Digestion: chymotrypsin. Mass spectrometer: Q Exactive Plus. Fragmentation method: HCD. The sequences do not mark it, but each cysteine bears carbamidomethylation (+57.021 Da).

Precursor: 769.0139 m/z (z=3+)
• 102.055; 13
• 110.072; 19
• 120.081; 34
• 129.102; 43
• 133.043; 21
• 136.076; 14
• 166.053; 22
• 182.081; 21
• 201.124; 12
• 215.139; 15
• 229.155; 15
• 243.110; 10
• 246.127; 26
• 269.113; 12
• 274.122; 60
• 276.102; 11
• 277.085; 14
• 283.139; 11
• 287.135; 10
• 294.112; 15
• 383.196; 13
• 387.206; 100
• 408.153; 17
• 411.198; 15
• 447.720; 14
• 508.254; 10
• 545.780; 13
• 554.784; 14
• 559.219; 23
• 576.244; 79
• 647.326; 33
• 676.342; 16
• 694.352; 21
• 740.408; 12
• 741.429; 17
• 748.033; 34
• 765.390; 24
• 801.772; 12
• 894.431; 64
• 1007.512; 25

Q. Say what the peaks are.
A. 166.053: y1, 294.112: y2, 408.153: y3, 576.244: y5, 508.254: b4, 694.352: b6, 765.390: b7, 383.196: b7²⁺, 894.431: b8, 447.720: b8²⁺, 1007.512: b9, 554.784: b10²⁺, 647.326: b12²⁺, 276.102: y2-H2O, 277.085: y2-NH3, 559.219: y5-NH3, 676.342: b6-H2O, 545.780: b10-H2O²⁺, 201.124: internal LS, 215.139: internal IT, 243.110: internal NQ, 283.139: internal PAN, 287.135: internal TNA, 411.198: internal PANQ, 102.055: imm. E, 110.072: imm. H, 120.081: imm. F, 133.043: imm. C(cam)

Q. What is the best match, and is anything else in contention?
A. HEQLSVAEITNACFEPANQM[Oxidation]
Reliability: secure, 99%

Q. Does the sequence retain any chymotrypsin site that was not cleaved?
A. 2: after L4 and F14.

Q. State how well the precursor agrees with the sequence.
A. The deviation from the calculated m/z of 769.0123 is +2.1 ppm.

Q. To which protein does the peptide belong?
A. Tubulin alpha-1A chain (TUBA1A, Q71U36), residues 283 to 302 (not unique: other genes encoding it, 4).

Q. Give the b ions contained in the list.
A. b4, b6, b7, b8, b9, b10 and b12.